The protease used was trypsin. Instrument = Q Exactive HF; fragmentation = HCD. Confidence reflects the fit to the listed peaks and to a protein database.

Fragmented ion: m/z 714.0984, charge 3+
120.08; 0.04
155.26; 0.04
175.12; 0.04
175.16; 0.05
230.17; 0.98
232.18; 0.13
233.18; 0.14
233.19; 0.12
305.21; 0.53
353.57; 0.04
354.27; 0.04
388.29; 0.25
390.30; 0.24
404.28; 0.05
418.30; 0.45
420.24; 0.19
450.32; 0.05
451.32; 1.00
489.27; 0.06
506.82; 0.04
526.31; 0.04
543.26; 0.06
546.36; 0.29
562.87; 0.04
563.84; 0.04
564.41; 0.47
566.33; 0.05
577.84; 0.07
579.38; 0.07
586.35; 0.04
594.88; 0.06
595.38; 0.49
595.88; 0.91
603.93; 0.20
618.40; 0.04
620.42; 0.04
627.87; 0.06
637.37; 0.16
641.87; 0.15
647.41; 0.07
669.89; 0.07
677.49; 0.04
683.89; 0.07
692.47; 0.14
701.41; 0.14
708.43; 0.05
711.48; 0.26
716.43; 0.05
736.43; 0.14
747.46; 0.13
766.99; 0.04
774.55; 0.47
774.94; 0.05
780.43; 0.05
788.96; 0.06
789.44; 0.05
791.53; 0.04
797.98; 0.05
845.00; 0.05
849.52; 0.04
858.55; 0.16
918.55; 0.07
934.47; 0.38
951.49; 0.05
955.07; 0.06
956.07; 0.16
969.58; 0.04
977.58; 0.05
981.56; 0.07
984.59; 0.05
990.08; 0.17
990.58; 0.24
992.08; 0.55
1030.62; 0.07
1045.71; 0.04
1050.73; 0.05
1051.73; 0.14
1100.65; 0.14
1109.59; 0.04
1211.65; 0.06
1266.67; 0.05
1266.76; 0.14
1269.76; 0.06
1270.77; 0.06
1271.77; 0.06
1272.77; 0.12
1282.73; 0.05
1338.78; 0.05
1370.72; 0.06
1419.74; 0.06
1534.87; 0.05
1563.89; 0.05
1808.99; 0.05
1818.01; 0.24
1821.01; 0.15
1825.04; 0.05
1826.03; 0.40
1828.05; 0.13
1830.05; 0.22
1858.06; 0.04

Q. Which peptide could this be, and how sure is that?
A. [TMTpro]-DTSK[TMTpro]NQFFLK[TMTpro] (strong, 90%)

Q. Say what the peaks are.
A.
451.32: y1
564.41: y2
711.48: y3
858.55: y4
1100.65: y6
766.99: y7++
420.24: b1
577.84: b5++
1282.73: b6
641.87: b6++
969.58: y5-NH3
780.43: b8-NH3++
120.08: F immonium
305.21: tag ion

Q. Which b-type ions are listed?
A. b1, b5 and b6.